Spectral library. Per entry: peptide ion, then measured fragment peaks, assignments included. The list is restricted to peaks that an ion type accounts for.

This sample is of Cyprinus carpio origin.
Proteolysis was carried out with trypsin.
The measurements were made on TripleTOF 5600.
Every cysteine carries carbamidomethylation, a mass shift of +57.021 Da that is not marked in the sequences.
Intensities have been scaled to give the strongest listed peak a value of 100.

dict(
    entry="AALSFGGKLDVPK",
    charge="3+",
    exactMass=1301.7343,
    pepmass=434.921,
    peak_list=[
    (115.087,49,"a2"),
    (120.079,57,"immonium F"),
    (129.102,100,"y1-H2O"),
    (130.085,20,"y1-NH3"),
    (143.080,44,"b2"),
    (147.114,32,"y1"),
    (243.144,20,"int(GGK)"),
    (244.163,99,"y2"),
    (343.235,53,"y3"),
    (472.254,20,"b5-H2O"),
    (480.780,24,"y9++"),
    (524.300,94,"y10++"),
    (529.282,24,"b6-H2O"),
    (570.317,53,"b12-NH3++"),
    (571.335,64,"y5"),
    (699.437,24,"y6"),
    (756.475,28,"y7"),
    (813.488,45,"y8"),
    (960.531,20,"b10"),
    (1160.672,62,"y11")
]
)
Match probability: 99%

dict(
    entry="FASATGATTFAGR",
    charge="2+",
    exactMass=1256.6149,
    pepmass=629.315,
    peak_list=[
    (120.081,24,"immonium F"),
    (191.120,14,"a2"),
    (219.114,19,"b2"),
    (232.143,3,"y2"),
    (242.112,5,"int(SAT-H2O)"),
    (249.124,2,"int(TF)"),
    (260.126,4,"int(SAT)"),
    (286.151,4,"y3-NH3"),
    (288.134,16,"b3-H2O"),
    (303.176,5,"y3"),
    (306.144,13,"b3"),
    (359.170,9,"b4-H2O"),
    (377.182,2,"b4"),
    (432.227,7,"y9-H2O++"),
    (441.221,2,"y9++"),
    (450.241,14,"y4"),
    (460.216,6,"b5-H2O"),
    (467.746,4,"y10-H2O++"),
    (478.227,3,"b5"),
    (511.250,6,"y11-H2O++"),
    (517.240,4,"b6-H2O"),
    (551.295,19,"y5"),
    (620.307,3,"p-H2O++"),
    (652.346,30,"y6"),
    (723.373,19,"y7"),
    (762.389,4,"y8-H2O"),
    (780.398,100,"y8"),
    (863.439,5,"y9-H2O"),
    (881.447,87,"y9"),
    (934.466,4,"y10-H2O"),
    (952.484,28,"y10"),
    (1021.508,10,"y11-H2O"),
    (1039.525,75,"y11"),
    (1092.534,2,"y12-H2O"),
    (1110.557,10,"y12")
]
)
Match probability: 99%